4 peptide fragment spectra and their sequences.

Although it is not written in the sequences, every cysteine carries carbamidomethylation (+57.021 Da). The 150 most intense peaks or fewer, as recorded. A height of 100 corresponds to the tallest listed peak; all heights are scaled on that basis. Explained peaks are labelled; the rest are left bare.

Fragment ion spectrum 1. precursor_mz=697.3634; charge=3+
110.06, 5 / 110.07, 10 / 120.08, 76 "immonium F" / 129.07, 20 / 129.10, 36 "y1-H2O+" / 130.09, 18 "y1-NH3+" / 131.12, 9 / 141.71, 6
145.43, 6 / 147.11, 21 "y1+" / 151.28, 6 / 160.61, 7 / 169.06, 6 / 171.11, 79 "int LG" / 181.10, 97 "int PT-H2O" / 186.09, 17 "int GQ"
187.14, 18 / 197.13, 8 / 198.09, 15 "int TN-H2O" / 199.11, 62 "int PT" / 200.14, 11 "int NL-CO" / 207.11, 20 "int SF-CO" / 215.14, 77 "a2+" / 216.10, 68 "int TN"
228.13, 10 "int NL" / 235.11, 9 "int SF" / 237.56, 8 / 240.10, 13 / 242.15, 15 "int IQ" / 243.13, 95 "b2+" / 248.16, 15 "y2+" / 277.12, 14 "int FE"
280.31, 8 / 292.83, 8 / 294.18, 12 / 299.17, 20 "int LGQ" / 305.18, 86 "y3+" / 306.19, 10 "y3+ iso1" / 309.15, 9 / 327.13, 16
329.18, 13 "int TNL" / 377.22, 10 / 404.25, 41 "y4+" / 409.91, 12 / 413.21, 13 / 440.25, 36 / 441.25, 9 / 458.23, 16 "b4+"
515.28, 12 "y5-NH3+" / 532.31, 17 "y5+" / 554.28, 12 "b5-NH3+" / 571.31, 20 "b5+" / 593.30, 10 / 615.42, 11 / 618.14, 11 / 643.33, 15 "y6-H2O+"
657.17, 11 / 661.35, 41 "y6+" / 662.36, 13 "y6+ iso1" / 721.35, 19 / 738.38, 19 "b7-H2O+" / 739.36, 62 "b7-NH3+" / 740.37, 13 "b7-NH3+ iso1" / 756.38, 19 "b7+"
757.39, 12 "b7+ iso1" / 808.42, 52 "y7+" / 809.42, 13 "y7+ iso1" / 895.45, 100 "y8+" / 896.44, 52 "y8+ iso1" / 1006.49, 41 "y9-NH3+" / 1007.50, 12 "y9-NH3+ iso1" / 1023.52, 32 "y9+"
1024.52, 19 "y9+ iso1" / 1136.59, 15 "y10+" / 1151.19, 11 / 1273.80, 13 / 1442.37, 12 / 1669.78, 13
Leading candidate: LETNLGQPTIQSFEQVGTK
Match confidence: very high

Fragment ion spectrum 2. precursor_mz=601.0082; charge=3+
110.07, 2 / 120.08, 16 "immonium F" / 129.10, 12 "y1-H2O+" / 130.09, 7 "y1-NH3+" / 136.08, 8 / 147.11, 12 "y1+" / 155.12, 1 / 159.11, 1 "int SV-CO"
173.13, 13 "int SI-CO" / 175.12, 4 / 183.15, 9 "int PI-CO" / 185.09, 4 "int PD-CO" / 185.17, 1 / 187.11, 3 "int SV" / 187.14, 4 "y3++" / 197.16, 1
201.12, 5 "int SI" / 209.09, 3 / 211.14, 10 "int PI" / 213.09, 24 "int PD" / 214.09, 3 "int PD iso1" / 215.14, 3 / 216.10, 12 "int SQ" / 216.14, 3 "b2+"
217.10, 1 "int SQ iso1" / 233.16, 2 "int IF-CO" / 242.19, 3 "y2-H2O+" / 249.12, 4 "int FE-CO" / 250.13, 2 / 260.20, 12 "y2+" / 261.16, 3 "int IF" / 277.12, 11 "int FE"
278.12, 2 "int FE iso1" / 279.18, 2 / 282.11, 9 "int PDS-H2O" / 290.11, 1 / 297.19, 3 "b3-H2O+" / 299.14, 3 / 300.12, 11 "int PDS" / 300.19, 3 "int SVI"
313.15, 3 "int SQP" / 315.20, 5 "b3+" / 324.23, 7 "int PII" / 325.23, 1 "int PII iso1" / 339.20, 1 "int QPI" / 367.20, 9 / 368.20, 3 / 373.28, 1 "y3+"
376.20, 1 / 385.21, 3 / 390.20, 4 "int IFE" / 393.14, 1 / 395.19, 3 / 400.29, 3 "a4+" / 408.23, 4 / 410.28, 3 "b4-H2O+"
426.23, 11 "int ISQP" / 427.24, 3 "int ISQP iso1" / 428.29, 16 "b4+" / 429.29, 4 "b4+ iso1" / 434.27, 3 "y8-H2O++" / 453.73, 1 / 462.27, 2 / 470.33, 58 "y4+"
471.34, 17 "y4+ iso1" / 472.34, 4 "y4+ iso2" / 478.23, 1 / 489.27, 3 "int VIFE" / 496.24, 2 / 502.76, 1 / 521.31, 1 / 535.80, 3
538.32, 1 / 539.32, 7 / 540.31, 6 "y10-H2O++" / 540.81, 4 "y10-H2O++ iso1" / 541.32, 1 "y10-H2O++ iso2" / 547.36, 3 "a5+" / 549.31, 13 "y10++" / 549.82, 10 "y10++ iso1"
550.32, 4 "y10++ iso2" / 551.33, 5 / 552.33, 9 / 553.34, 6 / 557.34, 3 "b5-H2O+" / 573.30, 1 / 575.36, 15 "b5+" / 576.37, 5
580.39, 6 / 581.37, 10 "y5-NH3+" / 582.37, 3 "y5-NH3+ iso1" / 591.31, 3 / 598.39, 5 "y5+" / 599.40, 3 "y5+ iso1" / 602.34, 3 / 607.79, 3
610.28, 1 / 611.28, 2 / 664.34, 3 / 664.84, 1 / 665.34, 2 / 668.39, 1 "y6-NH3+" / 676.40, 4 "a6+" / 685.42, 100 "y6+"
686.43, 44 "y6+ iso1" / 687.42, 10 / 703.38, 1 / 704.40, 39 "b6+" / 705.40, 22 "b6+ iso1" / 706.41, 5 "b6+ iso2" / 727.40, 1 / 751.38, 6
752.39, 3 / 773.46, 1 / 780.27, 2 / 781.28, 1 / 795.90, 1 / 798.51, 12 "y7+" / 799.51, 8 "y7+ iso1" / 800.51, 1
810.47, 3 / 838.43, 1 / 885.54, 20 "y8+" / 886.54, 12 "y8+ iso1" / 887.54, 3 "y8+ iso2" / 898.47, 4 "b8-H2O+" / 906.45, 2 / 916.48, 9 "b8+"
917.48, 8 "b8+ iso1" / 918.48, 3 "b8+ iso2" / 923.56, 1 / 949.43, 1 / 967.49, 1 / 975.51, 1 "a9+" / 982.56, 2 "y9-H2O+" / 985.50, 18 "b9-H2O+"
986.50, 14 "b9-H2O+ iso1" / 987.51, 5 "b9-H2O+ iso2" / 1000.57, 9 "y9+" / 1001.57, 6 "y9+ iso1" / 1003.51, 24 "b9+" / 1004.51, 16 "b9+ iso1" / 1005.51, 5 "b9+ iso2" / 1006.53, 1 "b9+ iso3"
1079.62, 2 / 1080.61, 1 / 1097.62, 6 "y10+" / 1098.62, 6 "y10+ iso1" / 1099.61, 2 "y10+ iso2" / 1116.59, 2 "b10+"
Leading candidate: KSVIFEPDSISQPIIK
Match confidence: very high

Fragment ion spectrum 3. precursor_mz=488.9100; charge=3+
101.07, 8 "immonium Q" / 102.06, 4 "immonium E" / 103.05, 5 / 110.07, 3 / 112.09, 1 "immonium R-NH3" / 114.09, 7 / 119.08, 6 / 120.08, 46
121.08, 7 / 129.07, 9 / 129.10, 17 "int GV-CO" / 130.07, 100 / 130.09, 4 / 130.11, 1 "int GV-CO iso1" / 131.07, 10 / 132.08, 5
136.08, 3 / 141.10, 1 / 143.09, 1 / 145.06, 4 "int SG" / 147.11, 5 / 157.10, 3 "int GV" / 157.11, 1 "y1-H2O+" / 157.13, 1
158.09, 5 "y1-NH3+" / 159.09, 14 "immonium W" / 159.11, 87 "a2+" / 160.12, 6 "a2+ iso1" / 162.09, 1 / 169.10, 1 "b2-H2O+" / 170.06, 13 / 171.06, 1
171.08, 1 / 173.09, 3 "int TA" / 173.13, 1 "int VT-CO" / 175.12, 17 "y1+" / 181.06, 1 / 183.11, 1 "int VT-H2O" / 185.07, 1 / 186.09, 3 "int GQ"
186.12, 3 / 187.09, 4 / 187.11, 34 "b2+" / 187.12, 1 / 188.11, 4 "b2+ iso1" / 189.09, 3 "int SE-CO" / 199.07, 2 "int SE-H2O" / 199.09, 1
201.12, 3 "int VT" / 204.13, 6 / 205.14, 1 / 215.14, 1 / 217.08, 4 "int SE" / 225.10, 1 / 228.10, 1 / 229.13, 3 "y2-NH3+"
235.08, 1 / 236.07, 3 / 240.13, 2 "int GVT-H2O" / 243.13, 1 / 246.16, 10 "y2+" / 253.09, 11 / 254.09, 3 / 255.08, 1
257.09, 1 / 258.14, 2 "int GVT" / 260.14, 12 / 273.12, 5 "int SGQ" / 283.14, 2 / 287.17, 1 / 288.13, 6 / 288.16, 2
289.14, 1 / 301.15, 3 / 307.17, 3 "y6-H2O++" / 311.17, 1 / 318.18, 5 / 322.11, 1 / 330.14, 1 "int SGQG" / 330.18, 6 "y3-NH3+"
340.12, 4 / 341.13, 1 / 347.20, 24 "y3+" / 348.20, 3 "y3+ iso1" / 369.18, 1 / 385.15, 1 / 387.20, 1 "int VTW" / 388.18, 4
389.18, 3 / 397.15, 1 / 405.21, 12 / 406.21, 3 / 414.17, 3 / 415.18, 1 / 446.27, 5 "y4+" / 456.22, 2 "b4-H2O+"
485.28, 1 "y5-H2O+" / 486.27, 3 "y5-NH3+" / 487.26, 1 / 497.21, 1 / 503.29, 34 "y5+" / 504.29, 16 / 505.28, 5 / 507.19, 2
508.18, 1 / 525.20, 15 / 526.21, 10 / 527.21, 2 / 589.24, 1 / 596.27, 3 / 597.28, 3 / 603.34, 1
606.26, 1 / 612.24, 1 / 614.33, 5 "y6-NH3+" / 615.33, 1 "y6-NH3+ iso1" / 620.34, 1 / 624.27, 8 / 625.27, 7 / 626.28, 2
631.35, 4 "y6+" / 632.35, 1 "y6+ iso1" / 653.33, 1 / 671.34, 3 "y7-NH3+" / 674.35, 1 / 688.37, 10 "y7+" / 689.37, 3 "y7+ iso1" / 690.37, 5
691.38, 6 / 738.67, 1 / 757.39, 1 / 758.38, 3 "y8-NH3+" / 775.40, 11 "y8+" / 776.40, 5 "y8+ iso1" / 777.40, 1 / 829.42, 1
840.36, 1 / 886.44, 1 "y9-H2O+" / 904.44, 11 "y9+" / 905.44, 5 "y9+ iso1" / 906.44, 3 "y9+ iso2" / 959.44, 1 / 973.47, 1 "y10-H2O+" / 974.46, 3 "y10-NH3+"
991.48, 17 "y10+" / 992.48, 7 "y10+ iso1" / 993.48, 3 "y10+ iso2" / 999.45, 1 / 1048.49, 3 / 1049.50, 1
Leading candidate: SVTWSESGQGVTAR
Match confidence: very high

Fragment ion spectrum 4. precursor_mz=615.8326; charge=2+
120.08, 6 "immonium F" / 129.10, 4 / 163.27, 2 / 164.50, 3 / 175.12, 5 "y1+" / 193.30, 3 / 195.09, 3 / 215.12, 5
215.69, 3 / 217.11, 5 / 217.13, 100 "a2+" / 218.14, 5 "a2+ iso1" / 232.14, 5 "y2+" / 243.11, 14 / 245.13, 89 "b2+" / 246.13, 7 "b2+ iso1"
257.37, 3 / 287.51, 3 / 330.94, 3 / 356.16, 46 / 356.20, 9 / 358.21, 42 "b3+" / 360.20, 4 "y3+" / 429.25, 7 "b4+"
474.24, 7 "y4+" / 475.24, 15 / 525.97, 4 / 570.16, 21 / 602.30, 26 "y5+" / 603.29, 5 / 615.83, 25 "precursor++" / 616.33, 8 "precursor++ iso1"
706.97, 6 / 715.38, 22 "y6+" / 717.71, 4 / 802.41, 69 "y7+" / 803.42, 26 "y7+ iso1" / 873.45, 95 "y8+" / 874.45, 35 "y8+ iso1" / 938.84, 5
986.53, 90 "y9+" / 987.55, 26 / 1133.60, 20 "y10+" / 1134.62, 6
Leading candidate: PFLASIQNQGR
Match confidence: very high

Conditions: The sample analysed here came from Homo sapiens. Tandem mass spectra were obtained by HCD.